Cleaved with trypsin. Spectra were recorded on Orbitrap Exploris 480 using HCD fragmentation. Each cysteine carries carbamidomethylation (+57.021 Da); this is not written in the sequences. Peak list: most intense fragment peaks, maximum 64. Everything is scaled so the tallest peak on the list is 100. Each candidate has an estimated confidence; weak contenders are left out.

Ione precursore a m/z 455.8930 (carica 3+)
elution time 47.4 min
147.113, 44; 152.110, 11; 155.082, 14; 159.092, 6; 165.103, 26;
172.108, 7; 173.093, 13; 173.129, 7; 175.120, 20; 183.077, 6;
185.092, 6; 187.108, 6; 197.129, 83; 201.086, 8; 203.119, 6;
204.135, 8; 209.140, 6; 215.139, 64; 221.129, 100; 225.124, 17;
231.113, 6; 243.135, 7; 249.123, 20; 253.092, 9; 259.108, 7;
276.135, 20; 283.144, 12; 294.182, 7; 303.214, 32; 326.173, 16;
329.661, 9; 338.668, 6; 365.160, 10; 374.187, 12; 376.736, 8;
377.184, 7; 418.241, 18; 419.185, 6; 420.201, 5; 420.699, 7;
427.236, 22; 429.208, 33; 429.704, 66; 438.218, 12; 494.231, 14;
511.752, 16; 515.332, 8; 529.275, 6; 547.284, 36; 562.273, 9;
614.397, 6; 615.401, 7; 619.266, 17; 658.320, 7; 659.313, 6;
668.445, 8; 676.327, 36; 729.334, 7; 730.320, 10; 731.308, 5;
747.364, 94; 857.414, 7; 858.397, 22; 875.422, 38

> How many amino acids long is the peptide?
The peptide has 11 residues.

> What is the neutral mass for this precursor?
1364.657 Da. Working: subtract the proton mass 1.00728 from the m/z, then multiply by 3.

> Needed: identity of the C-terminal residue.
K = lysine.

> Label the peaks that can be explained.
147.113 → y1+
152.110 → y2++
173.093 → int AE-CO
183.077 → int AE-H2O
201.086 → int AE
215.139 → a2+
221.129 → int TF-CO
225.124 → b2-H2O+
231.113 → int TF-H2O
243.135 → b2+
249.123 → int TF
276.135 → int FQ
303.214 → y2+
326.173 → b3-H2O+
329.661 → y5-H2O++
338.668 → y5++
374.187 → y6++
377.184 → int TFQ
418.241 → y3+
429.208 → y7-H2O++
429.704 → y7-NH3++
438.218 → y7++
511.752 → y8++
529.275 → y4-H2O+
547.284 → y4+
562.273 → y9++
658.320 → y5-H2O+
676.327 → y5+
747.364 → y6+
857.414 → y7-H2O+
858.397 → y7-NH3+
875.422 → y7+

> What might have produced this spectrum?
{"ELTFQAEEDRK": 0.99}

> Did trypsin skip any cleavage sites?
The sequence shows 1: after R10.

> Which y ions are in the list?
y1, y2, y3, y4, y5, y6, y7, y8 and y9.

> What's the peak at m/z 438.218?
m/z: 438.218 | Ion: y7++ | Description: the last 7 residues (QAEEDRK), charge 2+

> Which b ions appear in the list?
b2.